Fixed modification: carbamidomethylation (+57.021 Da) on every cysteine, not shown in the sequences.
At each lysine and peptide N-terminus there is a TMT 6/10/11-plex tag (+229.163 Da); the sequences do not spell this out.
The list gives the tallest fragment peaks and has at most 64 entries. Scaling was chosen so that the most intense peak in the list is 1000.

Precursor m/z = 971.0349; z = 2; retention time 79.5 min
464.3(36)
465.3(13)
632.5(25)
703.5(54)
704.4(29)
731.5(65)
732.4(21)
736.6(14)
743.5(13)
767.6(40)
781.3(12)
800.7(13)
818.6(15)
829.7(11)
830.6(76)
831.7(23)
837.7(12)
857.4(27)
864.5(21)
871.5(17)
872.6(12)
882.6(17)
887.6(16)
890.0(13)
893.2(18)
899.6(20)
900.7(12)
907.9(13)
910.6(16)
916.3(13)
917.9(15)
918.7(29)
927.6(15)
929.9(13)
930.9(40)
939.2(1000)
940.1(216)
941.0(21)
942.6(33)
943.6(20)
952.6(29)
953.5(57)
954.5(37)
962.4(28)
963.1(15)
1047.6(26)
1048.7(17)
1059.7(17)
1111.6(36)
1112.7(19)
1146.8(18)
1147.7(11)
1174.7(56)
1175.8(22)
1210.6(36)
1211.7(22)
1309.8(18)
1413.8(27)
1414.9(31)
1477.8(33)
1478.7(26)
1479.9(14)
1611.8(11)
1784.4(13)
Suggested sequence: SFPAVVGTADMM(+15.99)LK - 60%; SFPAVVGTADM(+15.99)MLK - 40%
Organism: Synechococcus elongatus
Precursor neutral mass: 1940.055 Da
Matched peaks for the leading candidate: 464.3 (b2); 465.3 (b2 iso1); 632.5 (b4); 703.5 (a5); 731.5 (b5); 732.4 (b5 iso1); 767.6 (y4); 830.6 (b6); 831.7 (b6 iso1); 864.5 (y5-H2O); 953.5 (y6); 954.5 (y6 iso1); 1111.6 (y8); 1112.7 (y8 iso1); 1174.7 (b10); 1175.8 (b10 iso1); 1210.6 (y9); 1211.7 (y9 iso1); 1477.8 (y12); 1478.7 (y12 iso1)

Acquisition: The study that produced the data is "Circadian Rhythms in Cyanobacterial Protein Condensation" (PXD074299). Sample organism: Synechococcus elongatus PCC 7942 = FACHB-805. The proteins underwent trypsin digestion. Acquisition: CID on Orbitrap Fusion Lumos. Fragment tolerance: 0.5 m/z.